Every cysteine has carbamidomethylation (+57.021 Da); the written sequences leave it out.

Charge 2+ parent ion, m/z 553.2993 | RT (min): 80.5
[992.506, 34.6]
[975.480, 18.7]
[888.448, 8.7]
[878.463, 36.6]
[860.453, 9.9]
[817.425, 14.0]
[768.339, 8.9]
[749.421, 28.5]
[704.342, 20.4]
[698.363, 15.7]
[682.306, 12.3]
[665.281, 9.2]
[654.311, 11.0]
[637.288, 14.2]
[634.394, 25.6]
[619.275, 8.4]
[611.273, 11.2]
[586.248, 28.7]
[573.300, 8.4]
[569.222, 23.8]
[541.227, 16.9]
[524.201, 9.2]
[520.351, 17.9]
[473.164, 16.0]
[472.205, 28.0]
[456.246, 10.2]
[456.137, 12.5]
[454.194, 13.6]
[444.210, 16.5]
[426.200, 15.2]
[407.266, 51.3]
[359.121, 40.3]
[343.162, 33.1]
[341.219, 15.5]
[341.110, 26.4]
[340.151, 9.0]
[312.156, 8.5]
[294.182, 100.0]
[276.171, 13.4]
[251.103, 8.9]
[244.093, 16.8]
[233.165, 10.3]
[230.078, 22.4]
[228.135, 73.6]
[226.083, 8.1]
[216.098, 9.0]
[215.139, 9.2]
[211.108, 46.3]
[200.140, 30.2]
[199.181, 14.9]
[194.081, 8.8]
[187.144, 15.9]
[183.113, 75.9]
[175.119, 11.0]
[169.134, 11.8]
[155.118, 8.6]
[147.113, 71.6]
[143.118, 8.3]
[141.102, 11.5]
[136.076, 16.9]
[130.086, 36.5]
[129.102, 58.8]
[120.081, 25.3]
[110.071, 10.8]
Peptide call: LNEDNLLFK (prob. 99%)
Elemental formula: C50H80N12O16 | Precursor error: +2.3 ppm | Share of listed intensity explained: 71% | Cleavages seen: 8 of 8 | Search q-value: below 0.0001 | Measured neutral mass: 1104.584 Da
Peaks accounted for: 120.081 [F immonium], 129.102 [y(1)-H2O], 130.086 [y(1)-NH3], 147.113 [y(1)], 200.140 [a(2)], 211.108 [b(2)-NH3], 216.098 [int. NE-CO], 226.083 [int. NE-H2O], 228.135 [b(2)], 230.078 [int. DN], 244.093 [int. NE], 276.171 [y(2)-H2O], 294.182 [y(2)], 340.151 [b(3)-NH3], 341.110 [int. NED-H2O], 341.219 [int. NLL], 343.162 [int. DNL], 359.121 [int. NED], 407.266 [y(3)], 444.210 [a(4)], 454.194 [b(4)-H2O], 456.246 [int. DNLL], 472.205 [b(4)], 473.164 [int. NEDN], 520.351 [y(4)], 569.222 [b(5)-NH3], 586.248 [b(5)], 634.394 [y(5)], 682.306 [b(6)-NH3], 749.421 [y(6)], 860.453 [y(7)-H2O], 878.463 [y(7)], 975.480 [y(8)-NH3], 992.506 [y(8)]

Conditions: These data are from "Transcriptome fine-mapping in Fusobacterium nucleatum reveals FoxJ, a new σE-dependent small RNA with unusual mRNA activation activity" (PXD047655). Origin (species): Fusobacterium nucleatum subsp. nucleatum ATCC 23726. The sample: strain: ATCC 23726; material: cells; genome: NZ_CP028109.1. Protein digestion was performed with trypsin. Instrument: Orbitrap Fusion; fragmentation: HCD.